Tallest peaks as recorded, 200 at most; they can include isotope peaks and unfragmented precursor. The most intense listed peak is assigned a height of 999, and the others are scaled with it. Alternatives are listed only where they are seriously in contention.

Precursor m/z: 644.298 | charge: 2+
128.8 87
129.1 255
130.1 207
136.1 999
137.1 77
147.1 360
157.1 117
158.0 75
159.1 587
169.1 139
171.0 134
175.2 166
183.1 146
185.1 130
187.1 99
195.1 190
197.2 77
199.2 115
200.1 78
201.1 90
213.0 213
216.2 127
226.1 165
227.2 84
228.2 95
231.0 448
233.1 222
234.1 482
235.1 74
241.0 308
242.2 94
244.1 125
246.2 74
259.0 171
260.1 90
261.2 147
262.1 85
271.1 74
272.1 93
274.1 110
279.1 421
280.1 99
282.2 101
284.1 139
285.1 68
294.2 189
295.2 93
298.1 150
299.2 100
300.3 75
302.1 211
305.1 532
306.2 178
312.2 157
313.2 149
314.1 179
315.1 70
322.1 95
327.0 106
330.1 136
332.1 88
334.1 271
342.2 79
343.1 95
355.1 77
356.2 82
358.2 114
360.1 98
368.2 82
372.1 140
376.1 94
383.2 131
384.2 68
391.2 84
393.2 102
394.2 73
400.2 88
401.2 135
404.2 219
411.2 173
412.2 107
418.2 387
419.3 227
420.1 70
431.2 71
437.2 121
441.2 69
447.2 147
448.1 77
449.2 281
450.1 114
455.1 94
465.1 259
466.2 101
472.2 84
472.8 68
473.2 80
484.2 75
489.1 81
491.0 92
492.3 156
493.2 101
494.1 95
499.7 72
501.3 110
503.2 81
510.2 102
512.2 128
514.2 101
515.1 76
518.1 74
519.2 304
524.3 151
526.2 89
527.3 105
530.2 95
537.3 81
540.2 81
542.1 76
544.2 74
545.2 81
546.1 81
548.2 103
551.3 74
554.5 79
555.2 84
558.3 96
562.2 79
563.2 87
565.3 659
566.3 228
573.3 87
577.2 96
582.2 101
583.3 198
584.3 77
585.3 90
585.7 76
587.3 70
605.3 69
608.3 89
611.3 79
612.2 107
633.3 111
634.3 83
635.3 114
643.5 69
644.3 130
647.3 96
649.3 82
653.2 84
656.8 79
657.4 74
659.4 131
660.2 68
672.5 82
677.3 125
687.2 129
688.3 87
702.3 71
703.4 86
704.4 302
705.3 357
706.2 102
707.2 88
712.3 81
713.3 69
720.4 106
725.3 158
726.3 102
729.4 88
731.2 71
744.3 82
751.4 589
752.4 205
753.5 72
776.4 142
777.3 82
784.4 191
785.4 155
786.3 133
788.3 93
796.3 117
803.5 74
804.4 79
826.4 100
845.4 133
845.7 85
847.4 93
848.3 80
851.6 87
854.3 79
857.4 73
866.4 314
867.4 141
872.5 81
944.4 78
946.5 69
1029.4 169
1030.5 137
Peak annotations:
147.1  y1 +K
234.1  y2 +S
305.1  y3 +A
418.2  y4 +L
565.3  y5 +F
751.4  y6 +W
866.4  y7 +D
1029.4  y8 +Y
259.0  b2 +EE
400.2  y4-H2O
241.0  b2-H2O
404.2  b3-H2O
519.2  b4-H2O
231.0  a2
635.3  parent-H2O^2
136.1  Y immonium
159.1  W immonium
566.3  y5 M+1
752.4  y6 M+1
867.4  y7 M+1
1030.5  y8 M+1
Best match: EEYDWFLASK (99%)
Calculated mass: 1286.5819 Da | Explained intensity: 27% | Backbone bonds with an ion: 8 of 9 | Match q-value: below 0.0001 | Taxon: Trichodesmium erythraeum | Measured neutral mass: 1286.581 Da | Order not shown by the fragments: none

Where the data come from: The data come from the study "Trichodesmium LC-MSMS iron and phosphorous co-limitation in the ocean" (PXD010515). The analysed material came from Trichodesmium erythraeum IMS101. Experimental condition: strain: IMS101. The protease here was trypsin. MS instrument: Orbitrap Fusion. Fragment masses are of low resolution, good to about 0.5 m/z.